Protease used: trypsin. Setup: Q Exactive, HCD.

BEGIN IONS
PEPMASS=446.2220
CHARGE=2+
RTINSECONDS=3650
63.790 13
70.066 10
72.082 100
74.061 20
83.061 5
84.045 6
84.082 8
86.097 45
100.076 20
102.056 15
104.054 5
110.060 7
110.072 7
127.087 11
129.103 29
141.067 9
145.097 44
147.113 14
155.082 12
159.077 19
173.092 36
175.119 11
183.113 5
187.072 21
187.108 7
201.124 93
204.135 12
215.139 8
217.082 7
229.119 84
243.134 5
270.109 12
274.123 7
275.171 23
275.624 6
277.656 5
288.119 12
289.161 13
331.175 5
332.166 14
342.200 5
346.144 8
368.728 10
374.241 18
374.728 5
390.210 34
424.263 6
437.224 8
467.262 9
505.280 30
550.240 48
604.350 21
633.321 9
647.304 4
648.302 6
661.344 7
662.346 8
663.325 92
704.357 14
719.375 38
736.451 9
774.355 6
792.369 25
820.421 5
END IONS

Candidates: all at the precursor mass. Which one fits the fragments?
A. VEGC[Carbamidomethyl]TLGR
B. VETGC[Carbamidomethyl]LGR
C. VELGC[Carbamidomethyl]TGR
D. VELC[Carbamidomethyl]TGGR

D, namely VELC[Carbamidomethyl]TGGR. Compare the matched b and y ions: 5 for A, 5 for B, 8 for C and 10 for D.

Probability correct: 99%
Interpreted peaks: {"72.082": "immonium V", "74.061": "immonium T", "84.045": "immonium E-H2O", "86.097": "immonium L/I", "102.056": "immonium E", "141.067": "int TG-H2O", "159.077": "int TG", "175.119": "y1", "201.124": "a2", "215.139": "int EL-CO", "229.119": "b2", "243.134": "int EL", "274.123": "int LC[Carbamidomethyl]", "275.624": "y5++", "289.161": "y3", "332.166": "y6++", "342.200": "b3", "390.210": "y4", "550.240": "y5", "663.325": "y6", "774.355": "y7-H2O", "792.369": "y7"}
Apparently also in the isolation window: ATDVMVAGK/2 at m/z 446.23, with y1 147.113, b2 173.092, y2 204.135, y3 275.171, b3 288.119, y4 374.241, y5 505.280, y6 604.350, y7 719.375, y8 820.421